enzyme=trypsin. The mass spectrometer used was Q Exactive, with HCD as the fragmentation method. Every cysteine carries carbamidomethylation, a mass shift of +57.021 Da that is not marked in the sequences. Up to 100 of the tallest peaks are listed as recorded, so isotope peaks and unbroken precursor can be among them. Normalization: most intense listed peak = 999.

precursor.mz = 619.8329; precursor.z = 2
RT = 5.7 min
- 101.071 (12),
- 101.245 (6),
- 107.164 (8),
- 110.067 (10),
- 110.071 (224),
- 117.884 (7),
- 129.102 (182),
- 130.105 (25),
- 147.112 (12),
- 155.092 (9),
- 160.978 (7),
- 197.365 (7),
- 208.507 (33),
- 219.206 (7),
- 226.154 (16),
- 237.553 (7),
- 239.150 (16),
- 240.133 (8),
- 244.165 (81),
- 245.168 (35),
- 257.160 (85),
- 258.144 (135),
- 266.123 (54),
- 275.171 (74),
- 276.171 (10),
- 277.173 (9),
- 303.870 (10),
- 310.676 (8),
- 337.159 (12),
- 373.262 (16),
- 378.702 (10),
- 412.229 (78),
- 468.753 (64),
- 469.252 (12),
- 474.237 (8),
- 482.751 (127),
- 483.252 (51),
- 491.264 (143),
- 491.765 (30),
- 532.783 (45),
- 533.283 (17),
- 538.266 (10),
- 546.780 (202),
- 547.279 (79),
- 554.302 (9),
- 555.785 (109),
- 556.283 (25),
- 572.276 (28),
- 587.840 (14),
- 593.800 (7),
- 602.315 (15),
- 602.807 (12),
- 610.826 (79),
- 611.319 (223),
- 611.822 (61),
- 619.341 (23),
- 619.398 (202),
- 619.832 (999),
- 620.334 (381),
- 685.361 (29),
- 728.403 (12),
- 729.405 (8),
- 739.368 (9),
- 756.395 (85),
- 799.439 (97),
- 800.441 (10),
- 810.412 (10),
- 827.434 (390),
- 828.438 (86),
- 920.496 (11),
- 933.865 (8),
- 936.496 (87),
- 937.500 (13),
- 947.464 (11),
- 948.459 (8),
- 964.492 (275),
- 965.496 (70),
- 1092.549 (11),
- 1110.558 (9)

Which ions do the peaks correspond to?
- precursor^2, 619.83
- b8, 827.43
- precursor^2 13C, 620.33
- b9, 964.49
- imm. H, 110.07
- precursor-17^2, 611.32
- b10^2, 546.78
- y1-18, 129.10
- y2-17, 258.14
- b9^2, 482.75
- a8, 799.44
- a9, 936.50
- b8 13C, 828.44
- y2-18, 257.16
- b7, 756.40
- precursor-18^2, 610.83
- b10^2 13C, 547.28
- y3, 412.23
- y2, 275.17
- b9 13C, 965.50
- precursor-17^2 13C, 611.82
- int(HQ), 266.12
- b9^2 13C, 483.25
- b6, 685.36
- b5, 572.28
- y1-18 13C, 130.11
- a9 13C, 937.50
- a7, 728.40
- int(AHQ), 337.16
- y1, 147.11
- imm. Q, 101.07
- b9-17, 947.46
- b10, 1092.55
- a8 13C, 800.44
- b10-17^2, 538.27
- b8-17, 810.41
- b7^2, 378.70
- y5, 554.30
- b7-17, 739.37
- b9-17^2, 474.24
- a7 13C, 729.41
- b9-17 13C, 948.46

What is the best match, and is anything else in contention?
RAQSELAAHQK (prob. 99%)